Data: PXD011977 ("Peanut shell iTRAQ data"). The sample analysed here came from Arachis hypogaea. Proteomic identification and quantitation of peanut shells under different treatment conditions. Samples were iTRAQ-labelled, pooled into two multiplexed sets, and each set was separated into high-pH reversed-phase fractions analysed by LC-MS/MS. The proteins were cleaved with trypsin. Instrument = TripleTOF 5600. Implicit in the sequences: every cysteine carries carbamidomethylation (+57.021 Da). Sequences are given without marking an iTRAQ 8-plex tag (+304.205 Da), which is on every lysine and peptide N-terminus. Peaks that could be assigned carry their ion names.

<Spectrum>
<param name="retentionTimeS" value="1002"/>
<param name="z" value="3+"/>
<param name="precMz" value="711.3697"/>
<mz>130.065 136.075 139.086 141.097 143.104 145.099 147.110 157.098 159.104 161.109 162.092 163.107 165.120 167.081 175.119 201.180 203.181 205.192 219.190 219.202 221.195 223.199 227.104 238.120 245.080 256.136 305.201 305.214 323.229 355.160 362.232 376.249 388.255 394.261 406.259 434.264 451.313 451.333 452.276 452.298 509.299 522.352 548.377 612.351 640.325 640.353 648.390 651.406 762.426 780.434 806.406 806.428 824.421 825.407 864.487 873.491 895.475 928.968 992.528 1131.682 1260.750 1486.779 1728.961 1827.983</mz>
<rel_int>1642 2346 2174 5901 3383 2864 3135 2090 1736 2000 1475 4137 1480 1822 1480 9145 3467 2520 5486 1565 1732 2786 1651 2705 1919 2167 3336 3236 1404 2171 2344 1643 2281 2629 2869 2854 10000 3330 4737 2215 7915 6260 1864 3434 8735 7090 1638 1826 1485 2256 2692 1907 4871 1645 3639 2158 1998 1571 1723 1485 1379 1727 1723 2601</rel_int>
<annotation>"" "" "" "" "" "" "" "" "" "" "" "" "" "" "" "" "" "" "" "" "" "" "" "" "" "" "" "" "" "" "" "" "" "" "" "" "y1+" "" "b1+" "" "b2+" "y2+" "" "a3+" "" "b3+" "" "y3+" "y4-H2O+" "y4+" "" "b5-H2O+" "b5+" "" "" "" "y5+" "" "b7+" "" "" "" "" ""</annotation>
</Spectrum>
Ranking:
  FGMPSPASSADEEAK - confident
Molecular formula: C78[13C]14H146N22[15N]2O31S
Calculated monoisotopic mass: 2131.0717 Da
Error: +7.3 ppm
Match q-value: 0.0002
Neutral mass: 2131.087 Da
Order not shown by the fragments: P4-S5, P6-A7, S8-A10